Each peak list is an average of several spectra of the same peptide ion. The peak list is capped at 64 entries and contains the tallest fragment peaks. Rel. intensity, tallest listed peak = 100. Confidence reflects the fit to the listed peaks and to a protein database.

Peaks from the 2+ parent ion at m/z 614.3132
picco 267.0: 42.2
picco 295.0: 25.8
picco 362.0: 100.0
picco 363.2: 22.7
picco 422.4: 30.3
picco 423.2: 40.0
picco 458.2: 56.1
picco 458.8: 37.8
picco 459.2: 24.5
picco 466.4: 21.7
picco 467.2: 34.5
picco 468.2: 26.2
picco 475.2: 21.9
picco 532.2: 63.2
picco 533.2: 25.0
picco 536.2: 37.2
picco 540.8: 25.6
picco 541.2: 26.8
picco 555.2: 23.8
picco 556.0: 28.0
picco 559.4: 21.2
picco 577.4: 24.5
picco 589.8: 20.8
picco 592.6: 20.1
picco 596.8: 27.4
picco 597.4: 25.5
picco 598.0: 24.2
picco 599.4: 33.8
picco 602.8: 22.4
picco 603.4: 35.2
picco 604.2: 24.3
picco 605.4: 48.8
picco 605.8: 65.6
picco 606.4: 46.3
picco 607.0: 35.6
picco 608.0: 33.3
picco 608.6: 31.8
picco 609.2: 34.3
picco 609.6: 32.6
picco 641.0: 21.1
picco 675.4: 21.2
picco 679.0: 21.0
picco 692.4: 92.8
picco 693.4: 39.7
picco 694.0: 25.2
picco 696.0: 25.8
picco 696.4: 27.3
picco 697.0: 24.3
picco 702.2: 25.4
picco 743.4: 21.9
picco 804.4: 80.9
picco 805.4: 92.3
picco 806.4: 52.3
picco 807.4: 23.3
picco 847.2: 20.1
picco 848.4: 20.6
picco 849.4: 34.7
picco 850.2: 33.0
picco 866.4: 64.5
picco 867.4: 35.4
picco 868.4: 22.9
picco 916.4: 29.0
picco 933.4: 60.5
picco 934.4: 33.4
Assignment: FFQLC[Carbamidomethyl]GLSQK
Posterior probability: 99%
Monoisotopic mass: 1226.6118 Da
Intensity explained: 38%
Residues the ladder does not order: S8-K10
Peak identities: {"295.0": "b2", "423.2": "b3", "467.2": "y8++", "475.2": "y4", "532.2": "y5", "533.2": "y5 13C", "536.2": "b4", "540.8": "y9++", "605.4": "precursor-H2O++", "692.4": "y6", "693.4": "y6 13C", "696.4": "b5", "805.4": "y7", "806.4": "y7 13C", "848.4": "b7-H2O", "866.4": "b7", "867.4": "b7 13C", "916.4": "y8-NH3", "933.4": "y8", "934.4": "y8 13C"}

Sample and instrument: The sample material stems from Danio rerio. Fragmented by CID. Fragment tolerance: 0.5 m/z.